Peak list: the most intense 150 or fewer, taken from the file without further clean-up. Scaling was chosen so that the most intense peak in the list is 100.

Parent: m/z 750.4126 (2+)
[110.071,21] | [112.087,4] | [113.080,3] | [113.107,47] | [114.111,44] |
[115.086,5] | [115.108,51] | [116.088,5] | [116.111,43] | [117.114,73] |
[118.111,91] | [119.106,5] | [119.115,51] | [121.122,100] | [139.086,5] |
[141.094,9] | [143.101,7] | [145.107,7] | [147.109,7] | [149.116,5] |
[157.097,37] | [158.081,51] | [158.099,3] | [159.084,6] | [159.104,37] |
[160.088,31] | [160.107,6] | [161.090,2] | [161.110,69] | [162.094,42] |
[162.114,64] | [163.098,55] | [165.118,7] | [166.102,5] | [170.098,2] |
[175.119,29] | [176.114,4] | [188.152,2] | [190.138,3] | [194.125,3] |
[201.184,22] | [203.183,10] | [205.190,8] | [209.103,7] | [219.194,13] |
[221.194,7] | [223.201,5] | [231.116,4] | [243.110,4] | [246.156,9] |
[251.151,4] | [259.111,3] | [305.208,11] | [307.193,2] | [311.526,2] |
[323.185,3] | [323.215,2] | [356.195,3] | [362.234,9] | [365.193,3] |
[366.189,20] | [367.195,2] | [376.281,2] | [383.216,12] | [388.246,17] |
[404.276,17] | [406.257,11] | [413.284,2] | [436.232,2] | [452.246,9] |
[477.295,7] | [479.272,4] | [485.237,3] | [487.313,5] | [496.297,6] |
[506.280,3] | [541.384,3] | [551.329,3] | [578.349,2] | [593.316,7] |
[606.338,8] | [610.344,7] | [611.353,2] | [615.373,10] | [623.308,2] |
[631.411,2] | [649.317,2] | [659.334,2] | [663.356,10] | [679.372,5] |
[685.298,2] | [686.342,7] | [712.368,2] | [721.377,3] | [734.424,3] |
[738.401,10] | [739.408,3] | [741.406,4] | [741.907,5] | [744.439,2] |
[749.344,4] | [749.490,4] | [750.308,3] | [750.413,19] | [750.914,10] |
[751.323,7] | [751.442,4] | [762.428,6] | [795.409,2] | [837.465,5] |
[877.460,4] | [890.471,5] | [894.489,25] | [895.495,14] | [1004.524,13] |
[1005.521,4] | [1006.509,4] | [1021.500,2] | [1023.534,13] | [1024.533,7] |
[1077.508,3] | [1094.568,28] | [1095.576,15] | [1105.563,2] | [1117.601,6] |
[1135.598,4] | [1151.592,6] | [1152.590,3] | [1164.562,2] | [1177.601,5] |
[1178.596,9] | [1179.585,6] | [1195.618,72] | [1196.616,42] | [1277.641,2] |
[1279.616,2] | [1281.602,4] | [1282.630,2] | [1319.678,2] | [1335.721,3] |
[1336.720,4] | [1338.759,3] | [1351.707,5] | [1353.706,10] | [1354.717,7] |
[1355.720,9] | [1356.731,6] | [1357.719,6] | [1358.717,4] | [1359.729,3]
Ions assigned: 175.119 = y1 +R; 246.156 = y2 +A; 383.216 = y3 +H; 496.297 = y4 +L; 610.344 = y5 +N; 738.401 = y6 +Q; 837.465 = y7 +V; 894.489 = y8 +G; 1023.534 = y9 +E; 1094.568 = y10 +A; 406.257 = b1 +[+304.2054]-T; 477.295 = b2 +A; 606.338 = b3 +E; 663.356 = b4 +G; 762.428 = b5 +V; 890.471 = b6 +Q; 1004.524 = b7 +N; 1117.601 = b8 +L; 366.189 = y3-NH3; 479.272 = y4-NH3; 593.316 = y5-NH3; 721.377 = y6-NH3; 877.460 = y8-NH3; 1006.509 = y9-NH3; 578.349 = a3; 741.406 = precursor-H2O(2+); 741.907 = precursor-NH3(2+); 750.413 = precursor(2+); 365.193 = internal NLH; 436.232 = internal NLHA; 110.071 = H immonium; 112.087 = R-NH3 immonium; 113.107 = tag reporter; 114.111 = tag reporter; 115.108 = tag reporter; 116.111 = tag reporter; 117.114 = tag reporter; 118.111 = tag reporter; 119.106 = tag reporter; 119.115 = tag reporter; 121.122 = tag reporter; 367.195 = y3-NH3+i; 611.353 = y5+i; 739.408 = y6+i; 750.914 = precursor(2+)+i; 895.495 = y8+i; 1005.521 = b7+i; 1024.533 = y9+i; 1095.576 = y10+i
Peptide call: [+304.2054]-TAEGVQNLHAR, 0.99
Theoretical neutral mass: 1498.8159 Da; Precursor error: -3.5 ppm; Matched intensity: 48%; Cleavages seen: 10 of 10; Protein match: Uncharacterized protein (PHATRDRAFT_30471, B7GB47); Residues: 51-61; Organism: Phaeodactylum tricornutum; Order taken from the database: none

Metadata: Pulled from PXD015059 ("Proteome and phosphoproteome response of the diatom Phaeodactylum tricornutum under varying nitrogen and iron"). The sample under study is from Phaeodactylum tricornutum. The sample: material: cells. Digestion enzyme: trypsin. The peptides were measured on LTQ Orbitrap Velos.